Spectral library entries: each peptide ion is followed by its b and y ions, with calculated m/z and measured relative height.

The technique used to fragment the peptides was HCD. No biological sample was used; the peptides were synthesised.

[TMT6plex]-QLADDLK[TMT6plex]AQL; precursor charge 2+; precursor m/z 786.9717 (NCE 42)
358.229(9999) b1
471.313(3300) b2
542.350(1700) b3
621.877(1999) b7^2
657.377(4499) b4
688.456(1899) y4
721.424(600) b9^2
772.404(7201) b5
801.540(2099) y5
885.488(2099) b6
916.567(1000) y6
1031.593(600) y7
1102.631(700) y8
1215.715(600) y9

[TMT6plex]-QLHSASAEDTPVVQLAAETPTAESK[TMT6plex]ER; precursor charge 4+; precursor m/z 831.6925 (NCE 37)
175.119(5000) y1
304.690(2221) b3^2
348.206(4443) b4^2
358.229(2778) b1
383.724(3889) b5^2
427.240(5556) b6^2
462.759(1666) b7^2
471.313(5000) b2
525.293(555) y7^2
527.280(4443) b8^2
573.819(5000) y8^2
584.793(9442) b9^2
608.372(4443) b3
624.343(5556) y9^2
635.317(5000) b10^2
683.844(2778) b11^2
688.865(3332) y10^2
695.404(2778) b4
719.397(555) y18^3
724.383(7221) y11^2
733.378(2778) b12^2
748.451(2778) y4
759.902(9999) y12^2
766.441(3332) b5
782.912(1111) b13^2
816.444(6664) y13^2
853.473(2778) b6
877.494(1111) y5
880.473(5556) y14^2
903.483(555) b15^2
924.510(1111) b7
930.007(3889) y15^2
979.541(1111) y16^2
989.514(1111) y26^3
1028.068(2778) y17^2
1049.579(1111) y7
1050.550(1111) b26^3
1053.553(1666) b8
1146.632(7778) y8
1168.580(6113) b9
1247.679(2778) y9
1269.627(2778) b10
1376.722(1666) y10
1447.759(2221) y11
1518.796(2221) y12
1631.880(1111) y13

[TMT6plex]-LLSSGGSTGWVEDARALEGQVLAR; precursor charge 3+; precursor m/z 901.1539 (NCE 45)
175.119(9398) y1
246.156(1700) y2
343.254(9999) b1
359.240(1200) y3
456.338(4099) b2
458.309(700) y4
543.370(2700) b3
556.830(200) y10^2
586.367(300) y5
592.349(3701) y11^2
630.402(1300) b4
643.389(4299) y6
649.862(400) y12^2
687.424(1200) b5
744.445(2199) b6
772.431(1800) y7
831.477(1300) b7
885.515(1500) y8
932.525(1100) b8
956.552(2800) y9
989.547(2700) b9
1058.547(300) b19^2
1175.626(400) b10
1228.653(300) b22^2
1518.764(200) b13

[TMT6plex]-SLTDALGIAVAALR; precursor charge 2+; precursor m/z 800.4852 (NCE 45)
175.119(9701) y1
288.203(1500) y2
317.202(8197) b1
359.240(1000) y3
430.277(3601) y4
529.346(700) y5
531.334(1600) b3
600.383(1200) y6
646.361(9999) b4
713.467(500) y7
717.398(6201) b5
770.488(1400) y8
830.482(2300) b6
883.572(900) y9
887.504(8798) b7
954.609(5297) y10
1000.588(1200) b8
1069.636(800) y11
1071.625(900) b9
1170.684(800) y12
1283.768(500) y13

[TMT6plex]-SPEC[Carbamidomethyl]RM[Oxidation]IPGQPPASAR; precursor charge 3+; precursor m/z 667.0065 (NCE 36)
175.119(5126) y1
246.156(513) y2
299.669(1282) y6^2
317.202(4101) b1
333.188(256) y3
430.218(3076) b5^2
440.735(1025) y9^2
501.278(5385) y5
503.736(513) b6^2
543.298(6152) b3
560.278(1025) b7^2
598.331(6152) y6
637.315(769) b9^2
701.344(2820) b10^2
703.328(769) b4
726.389(513) y7
728.861(1282) y13^2
783.411(1538) y8
833.916(513) b13^2
841.909(769) y15^2
877.432(513) b14^2
880.464(9999) y9
912.950(513) b15^2
993.548(1538) y10

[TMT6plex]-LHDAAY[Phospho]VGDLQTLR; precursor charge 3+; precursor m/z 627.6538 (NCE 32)
175.119(900) y1
240.660(500) b2^2
288.203(300) y2
298.174(3701) b3^2
333.692(5698) b4^2
343.254(500) b1
369.211(5698) b5^2
389.251(800) y3
451.259(200) y8^2
480.313(600) b2
490.726(9999) b6^2
517.309(1000) y4
540.260(500) b7^2
568.771(300) b8^2
595.340(1400) b3
608.292(200) y10^2
626.284(1300) b9^2
630.393(1800) y5
666.377(1100) b4
682.826(100) b10^2
737.414(1300) b5
745.420(1100) y6
802.442(5898) y7
901.510(2400) y8
980.444(700) b6
1144.540(900) y9
1215.577(400) y10

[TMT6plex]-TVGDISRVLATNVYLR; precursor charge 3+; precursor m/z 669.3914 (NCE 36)
175.119(4399) y1
288.203(400) y2
331.218(1000) b1
430.286(600) b2
451.266(400) y3
479.780(1800) b7^2
487.308(300) b3
529.314(400) b8^2
550.335(300) y4
585.856(500) b9^2
602.335(8398) b4
602.862(300) y10^2
621.374(600) b10^2
646.378(500) y11^2
664.378(1000) y5
671.898(700) b11^2
702.920(9999) y12^2
715.419(1800) b5
728.920(5097) b12^2
760.433(200) y13^2
765.425(1700) y6
778.454(3701) b13^2
788.944(700) y14^2
836.462(2500) y7
838.478(1500) y15^2
859.986(2700) b14^2
916.528(1700) b15^2
949.547(2400) y8
1048.615(2099) y9
1456.832(100) b12

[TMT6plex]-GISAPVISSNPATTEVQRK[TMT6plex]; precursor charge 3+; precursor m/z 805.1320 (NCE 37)
287.192(2600) b1
376.276(1999) y1
380.256(1400) y4^2
400.276(3401) b2
444.777(200) y5^2
487.308(4799) b3
495.301(400) y6^2
532.377(300) y2
545.825(500) y7^2
558.345(9999) b4
629.869(5497) y9^2
655.398(900) b5
660.435(400) y3
686.891(900) y10^2
730.407(1100) y11^2
754.466(7699) b6
759.504(900) y4
773.923(2099) y12^2
830.465(1600) y13^2
867.550(2199) b7
879.999(300) y14^2
888.546(600) y5
928.526(3501) y15^2
954.582(900) b8
964.044(700) y16^2
989.594(1100) y6
1007.560(1000) y17^2
1019.560(300) b18^2
1041.614(600) b9
1064.102(200) y18^2
1090.642(1700) y7
1155.657(1400) b10
1161.679(800) y8
1258.732(2900) y9
1372.775(400) y10
1459.807(600) y11
1546.839(800) y12
1659.923(300) y13

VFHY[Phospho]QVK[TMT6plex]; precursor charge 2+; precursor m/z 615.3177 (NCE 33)
376.276(2500) y1
384.203(2099) b3
475.344(1200) y2
492.249(9999) y5^2
565.784(2800) y6^2
603.403(1800) y3
627.233(700) b4
755.291(600) b5
846.432(2700) y4
854.360(400) b6
983.491(600) y5

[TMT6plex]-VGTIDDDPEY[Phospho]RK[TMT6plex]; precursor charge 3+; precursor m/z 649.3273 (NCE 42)
266.692(200) y2^2
329.239(2199) b1
376.276(1999) y1
386.260(1100) b2
388.207(3200) y3^2
487.308(1999) b3
501.255(9999) y5^2
558.768(500) y6^2
600.392(600) b4
616.281(200) y7^2
715.419(1200) b5
830.446(1100) b6
945.473(2500) b7
1001.502(300) y5